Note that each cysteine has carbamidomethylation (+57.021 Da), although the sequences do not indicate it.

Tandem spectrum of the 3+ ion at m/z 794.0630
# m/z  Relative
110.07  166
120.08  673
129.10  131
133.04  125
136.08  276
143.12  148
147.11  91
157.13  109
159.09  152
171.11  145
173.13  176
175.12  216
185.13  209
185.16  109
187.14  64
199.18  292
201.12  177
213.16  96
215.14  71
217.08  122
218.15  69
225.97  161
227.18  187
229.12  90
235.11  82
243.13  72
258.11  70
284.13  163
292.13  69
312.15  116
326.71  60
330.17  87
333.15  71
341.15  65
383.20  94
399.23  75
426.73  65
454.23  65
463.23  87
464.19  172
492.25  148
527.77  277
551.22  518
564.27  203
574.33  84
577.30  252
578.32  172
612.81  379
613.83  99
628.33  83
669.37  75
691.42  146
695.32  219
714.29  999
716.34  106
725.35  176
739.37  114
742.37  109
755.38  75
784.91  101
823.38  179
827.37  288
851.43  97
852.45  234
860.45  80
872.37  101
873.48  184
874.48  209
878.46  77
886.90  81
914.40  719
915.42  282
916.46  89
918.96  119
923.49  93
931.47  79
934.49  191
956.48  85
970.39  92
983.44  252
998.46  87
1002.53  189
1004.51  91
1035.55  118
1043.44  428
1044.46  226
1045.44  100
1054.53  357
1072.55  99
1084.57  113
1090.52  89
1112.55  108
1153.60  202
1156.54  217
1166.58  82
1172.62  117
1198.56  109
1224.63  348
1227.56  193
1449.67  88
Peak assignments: imm(C(cam)) 133.04 | imm(Y) 136.08 | y1 175.12 | a2 199.18 | b2 227.18 | int LES-H2O 312.15 | int LES 330.17 | int PDQ 341.15 | b4 399.23 | int PDQL 454.23 | y3 464.19 | y4 551.22 | y5 714.29 | b7 739.37 | y6 827.37 | b8 852.45 | y7 914.40 | y8 1043.44 | b10 1054.53 | b11 1153.60 | y9 1156.54 | b12 1224.63 | y10 1227.56
What it could be: {"IIGDPDQLMAVALESIYSCER": "highly likely"}
Chemical formula: C102H166N26O35S2
Precursor error: +9.3 ppm
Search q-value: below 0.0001
Precursor neutral mass: 2379.167 Da

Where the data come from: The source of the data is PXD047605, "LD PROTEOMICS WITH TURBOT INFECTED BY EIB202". Sample organism: Scophthalmus maximus. Sample details: material: liver lipid droplets; time: 48 hours post-injection; treatment: PBS injection (control). Proteins were subjected to digestion with trypsin. Note that the data were acquired on Q Exactive HF with HCD fragmentation.